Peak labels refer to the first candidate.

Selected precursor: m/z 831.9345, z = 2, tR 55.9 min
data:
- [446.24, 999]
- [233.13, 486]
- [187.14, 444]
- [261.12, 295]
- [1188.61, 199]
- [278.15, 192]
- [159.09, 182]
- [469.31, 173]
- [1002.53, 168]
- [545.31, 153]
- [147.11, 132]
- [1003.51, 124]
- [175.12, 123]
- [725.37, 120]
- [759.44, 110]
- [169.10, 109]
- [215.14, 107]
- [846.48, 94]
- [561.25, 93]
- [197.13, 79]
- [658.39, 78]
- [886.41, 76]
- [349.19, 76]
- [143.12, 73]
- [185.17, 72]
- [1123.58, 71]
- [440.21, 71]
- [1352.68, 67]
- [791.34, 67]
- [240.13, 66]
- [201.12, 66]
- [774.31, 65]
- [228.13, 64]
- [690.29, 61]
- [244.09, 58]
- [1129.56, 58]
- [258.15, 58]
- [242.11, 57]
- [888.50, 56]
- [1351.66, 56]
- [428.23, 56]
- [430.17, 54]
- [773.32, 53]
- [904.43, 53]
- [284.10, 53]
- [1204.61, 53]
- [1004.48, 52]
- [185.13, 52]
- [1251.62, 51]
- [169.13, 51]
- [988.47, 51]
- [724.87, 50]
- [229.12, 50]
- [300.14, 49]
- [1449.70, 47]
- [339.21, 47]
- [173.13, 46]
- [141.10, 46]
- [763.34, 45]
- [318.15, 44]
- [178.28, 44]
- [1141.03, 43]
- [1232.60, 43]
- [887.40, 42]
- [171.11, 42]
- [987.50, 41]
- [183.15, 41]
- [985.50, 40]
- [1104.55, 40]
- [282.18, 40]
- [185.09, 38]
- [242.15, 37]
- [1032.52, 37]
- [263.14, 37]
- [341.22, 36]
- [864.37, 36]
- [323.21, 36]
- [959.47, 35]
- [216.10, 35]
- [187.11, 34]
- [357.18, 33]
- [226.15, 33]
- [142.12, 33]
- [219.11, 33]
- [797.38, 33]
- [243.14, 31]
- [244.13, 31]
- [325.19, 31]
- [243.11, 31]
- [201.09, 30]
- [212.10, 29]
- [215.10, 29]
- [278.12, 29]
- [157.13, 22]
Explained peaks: [(147.11, "y1"), (278.15, "y2"), (349.19, "y3"), (446.24, "y4"), (545.31, "y5"), (658.39, "y6"), (759.44, "y7"), (888.50, "y8"), (1002.53, "y9"), (1188.61, "y10"), (1351.66, "y11"), (724.87, "y12^2+"), (215.14, "b2"), (904.43, "b7"), (261.12, "y2-NH3"), (428.23, "y4-H2O"), (985.50, "y9-NH3"), (197.13, "b2-H2O"), (886.41, "b7-H2O"), (887.40, "b7-NH3"), (187.14, "a2"), (141.10, "internal PA-CO"), (169.10, "internal PA"), (216.10, "internal NE-CO"), (244.09, "internal NE"), (300.14, "internal PAM"), (430.17, "internal WNE"), (561.25, "internal PYWN"), (690.29, "internal PYWNE"), (791.34, "internal PYWNET"), (159.09, "imm(W)")]
Match: TLPYWNETIVPAMK, 99%
PTMs: none | Explained intensity: 53% | Bond coverage: 12 of 13 | Observed mass: 1661.854 Da | Order not shown by the fragments: T1-L2

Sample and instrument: Conditions of this sample: organism: Pseudodiploria strigosa; material: coral nubbin (tissue with skeleton). The protease used was trypsin. MS instrument: Orbitrap Fusion Lumos.